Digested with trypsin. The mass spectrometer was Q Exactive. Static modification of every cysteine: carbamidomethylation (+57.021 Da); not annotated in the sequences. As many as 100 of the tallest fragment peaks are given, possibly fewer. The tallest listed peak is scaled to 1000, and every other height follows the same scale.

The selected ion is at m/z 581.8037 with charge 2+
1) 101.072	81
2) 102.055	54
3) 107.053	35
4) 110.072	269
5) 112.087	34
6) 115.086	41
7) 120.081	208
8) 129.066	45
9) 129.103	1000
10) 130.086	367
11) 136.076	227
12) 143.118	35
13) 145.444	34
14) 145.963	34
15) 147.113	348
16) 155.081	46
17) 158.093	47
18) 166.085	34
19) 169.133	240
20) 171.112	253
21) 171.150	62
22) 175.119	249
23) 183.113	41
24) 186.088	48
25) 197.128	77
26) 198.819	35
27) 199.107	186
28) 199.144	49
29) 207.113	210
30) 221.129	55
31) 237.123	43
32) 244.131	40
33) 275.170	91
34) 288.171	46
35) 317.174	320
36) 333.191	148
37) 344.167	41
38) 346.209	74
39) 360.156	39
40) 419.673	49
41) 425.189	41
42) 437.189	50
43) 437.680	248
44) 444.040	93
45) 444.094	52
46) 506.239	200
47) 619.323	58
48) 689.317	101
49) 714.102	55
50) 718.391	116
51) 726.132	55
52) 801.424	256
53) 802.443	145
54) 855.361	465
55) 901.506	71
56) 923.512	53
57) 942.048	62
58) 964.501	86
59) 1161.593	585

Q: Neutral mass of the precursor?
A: 1161.593 Da; that is (m/z − 1.00728) times 2.

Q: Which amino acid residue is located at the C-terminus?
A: Lysine, written K.

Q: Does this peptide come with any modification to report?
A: Yes. The peptide carries the following: oxidation on M4.

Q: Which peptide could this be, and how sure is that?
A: TPVM(+15.99)VICAGAK
Chance of being right: 99%
Could also be: none found

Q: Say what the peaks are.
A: y1-H2O 129.103 | y1-NH3 130.086 | y1 147.113 | a2 171.112 | b2 199.107 | y3 275.170 | int PVM(+15.99) 344.167 | y4 346.209 | y5 506.239 | y6 619.323 | y7 718.391 | y8-CH4SO 801.424 | y9 964.501

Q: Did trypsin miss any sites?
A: Missed sites: 0.

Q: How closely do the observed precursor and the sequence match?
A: That is an error of +3.6 ppm, since the calculated m/z is 581.8016.